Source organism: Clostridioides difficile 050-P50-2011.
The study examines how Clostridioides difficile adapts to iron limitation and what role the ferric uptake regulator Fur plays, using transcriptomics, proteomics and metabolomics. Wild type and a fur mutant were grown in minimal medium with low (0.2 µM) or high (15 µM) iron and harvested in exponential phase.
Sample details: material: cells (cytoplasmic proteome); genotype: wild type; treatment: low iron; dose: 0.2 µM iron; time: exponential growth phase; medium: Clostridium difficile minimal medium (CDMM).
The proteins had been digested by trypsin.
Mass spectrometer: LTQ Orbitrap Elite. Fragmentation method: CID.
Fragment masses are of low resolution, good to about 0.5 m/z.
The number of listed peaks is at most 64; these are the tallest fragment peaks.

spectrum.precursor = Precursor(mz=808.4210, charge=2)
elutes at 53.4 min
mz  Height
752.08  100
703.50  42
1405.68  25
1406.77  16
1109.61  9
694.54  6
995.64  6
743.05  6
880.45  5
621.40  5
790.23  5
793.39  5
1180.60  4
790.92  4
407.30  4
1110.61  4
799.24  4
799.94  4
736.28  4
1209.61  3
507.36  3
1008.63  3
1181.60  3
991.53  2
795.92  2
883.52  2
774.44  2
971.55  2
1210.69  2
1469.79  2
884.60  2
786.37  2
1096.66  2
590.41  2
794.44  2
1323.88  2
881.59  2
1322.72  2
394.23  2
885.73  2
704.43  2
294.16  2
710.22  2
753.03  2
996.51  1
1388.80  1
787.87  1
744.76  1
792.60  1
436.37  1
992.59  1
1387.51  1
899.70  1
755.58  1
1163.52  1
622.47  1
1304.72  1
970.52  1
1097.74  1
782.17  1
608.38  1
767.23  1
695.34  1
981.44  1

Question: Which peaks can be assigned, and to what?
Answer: 294.16 [y_2 +FK], 407.30 [y_3 +I], 621.40 [y_5 +VD], 793.39 [y_7 +GD], 1008.63 [y_9 +QS], 1109.61 [y_10 +T], 1180.60 [y_11 +A], 1405.68 [y_13 +PQ], 703.50 [y_13^2+], 752.08 [y_14^2+ +P], 507.36 [b_5], 995.64 [b_10], 1209.61 [b_12 +VD], 1322.72 [b_13 +I], 1469.79 [b_14 +F], 991.53 [y_9-NH3], 694.54 [y_13-H2O^2+], 743.05 [y_14-H2O^2+], 622.47 [y_5 iso1], 794.44 [y_7 iso1], 992.59 [y_9-NH3 iso1], 996.51 [b_10 iso1], 1110.61 [y_10 iso1], 1210.69 [b_12 iso1], 1323.88 [b_13 iso1], 1406.77 [y_13 iso1]

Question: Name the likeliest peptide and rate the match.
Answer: LPPQATQSGDVDIFK, probability 99%